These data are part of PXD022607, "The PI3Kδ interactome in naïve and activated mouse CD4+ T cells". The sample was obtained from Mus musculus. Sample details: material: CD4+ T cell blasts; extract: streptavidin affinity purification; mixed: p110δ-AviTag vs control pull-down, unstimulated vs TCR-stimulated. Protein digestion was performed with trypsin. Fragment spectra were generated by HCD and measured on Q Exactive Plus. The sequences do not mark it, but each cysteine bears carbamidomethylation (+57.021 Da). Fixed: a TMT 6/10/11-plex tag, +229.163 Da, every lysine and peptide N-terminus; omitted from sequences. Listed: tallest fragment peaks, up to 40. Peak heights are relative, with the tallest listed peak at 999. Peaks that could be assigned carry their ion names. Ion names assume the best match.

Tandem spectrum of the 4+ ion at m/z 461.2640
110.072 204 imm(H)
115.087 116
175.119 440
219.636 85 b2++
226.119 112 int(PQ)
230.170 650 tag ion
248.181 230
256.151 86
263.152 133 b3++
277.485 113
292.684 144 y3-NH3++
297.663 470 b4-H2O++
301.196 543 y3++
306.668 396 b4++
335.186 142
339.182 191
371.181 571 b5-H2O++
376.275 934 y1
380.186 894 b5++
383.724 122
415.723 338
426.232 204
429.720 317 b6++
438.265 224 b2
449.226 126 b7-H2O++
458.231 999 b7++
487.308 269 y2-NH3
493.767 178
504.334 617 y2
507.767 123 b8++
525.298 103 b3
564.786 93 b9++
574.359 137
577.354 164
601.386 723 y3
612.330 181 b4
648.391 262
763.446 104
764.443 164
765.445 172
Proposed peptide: AHSSM[+15.9949]VGVNLPQK
Probability: 0.90
PTMs: oxidation on M5; Monoisotopic mass: 1841.0235 Da; Error: +1.8 ppm; Backbone bonds with an ion: 11 of 12; Organism: Mus musculus; Order not fixed by the main ion series: A1-H2